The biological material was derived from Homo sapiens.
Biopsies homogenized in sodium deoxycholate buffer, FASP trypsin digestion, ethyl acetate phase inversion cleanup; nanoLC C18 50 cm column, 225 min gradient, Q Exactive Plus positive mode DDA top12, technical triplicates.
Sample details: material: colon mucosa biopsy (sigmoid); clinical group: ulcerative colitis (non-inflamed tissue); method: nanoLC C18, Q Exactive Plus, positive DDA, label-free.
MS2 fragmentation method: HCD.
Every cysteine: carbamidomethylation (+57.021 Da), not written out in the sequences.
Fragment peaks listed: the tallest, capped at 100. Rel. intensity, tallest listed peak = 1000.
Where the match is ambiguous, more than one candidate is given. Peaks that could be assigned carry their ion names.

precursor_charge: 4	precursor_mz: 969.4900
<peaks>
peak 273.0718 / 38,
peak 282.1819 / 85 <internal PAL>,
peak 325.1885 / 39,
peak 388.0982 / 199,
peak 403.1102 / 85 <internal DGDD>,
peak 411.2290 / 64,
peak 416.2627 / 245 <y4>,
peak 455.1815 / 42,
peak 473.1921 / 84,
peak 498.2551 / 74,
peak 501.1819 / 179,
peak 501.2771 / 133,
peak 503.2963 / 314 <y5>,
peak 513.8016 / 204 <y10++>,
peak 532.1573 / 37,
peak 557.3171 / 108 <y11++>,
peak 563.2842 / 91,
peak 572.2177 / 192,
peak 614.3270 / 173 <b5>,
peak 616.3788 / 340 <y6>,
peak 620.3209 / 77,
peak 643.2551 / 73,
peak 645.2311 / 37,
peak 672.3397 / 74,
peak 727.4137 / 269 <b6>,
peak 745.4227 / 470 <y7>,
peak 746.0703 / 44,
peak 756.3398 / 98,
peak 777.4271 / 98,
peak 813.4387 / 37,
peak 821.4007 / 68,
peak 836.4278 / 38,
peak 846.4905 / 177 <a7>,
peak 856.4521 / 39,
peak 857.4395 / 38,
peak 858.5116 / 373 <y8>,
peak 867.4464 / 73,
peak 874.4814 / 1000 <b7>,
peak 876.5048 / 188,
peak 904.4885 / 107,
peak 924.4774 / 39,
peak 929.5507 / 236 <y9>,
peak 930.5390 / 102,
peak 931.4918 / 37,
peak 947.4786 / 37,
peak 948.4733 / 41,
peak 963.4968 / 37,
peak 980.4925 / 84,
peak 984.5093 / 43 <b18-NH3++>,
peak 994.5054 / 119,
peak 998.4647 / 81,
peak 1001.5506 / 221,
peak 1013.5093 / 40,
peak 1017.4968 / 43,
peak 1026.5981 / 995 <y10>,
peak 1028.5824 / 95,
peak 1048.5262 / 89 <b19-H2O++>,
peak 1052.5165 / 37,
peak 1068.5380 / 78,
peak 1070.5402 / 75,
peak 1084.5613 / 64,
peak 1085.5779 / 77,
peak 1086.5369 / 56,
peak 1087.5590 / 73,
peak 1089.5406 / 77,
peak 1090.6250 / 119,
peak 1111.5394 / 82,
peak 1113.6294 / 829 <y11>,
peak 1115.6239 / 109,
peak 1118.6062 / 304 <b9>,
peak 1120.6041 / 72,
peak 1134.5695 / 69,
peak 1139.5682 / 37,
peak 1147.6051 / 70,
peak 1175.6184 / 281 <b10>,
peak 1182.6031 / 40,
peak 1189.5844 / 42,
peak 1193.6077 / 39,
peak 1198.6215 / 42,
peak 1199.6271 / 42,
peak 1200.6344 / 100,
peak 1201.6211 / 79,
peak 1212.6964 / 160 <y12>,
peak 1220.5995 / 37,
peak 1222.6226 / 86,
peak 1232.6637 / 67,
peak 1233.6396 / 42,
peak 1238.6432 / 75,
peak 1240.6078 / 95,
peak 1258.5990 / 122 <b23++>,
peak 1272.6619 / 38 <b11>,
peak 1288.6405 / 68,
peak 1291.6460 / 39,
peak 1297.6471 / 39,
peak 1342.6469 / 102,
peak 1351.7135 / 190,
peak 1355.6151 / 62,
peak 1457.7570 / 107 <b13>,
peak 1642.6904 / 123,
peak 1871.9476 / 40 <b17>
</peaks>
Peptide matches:
* LSRQELFPFGPGQGDLELEDGDDFVSPALELSGALR	99%
PTMs: none; Precursor error: +6.4 ppm; Matched intensity: 55%; Bond coverage: 18 of 35; Residues the ladder does not order: L1-E5, P8-F9, G12-Q13, G14-E17, L18-D23, G33-R36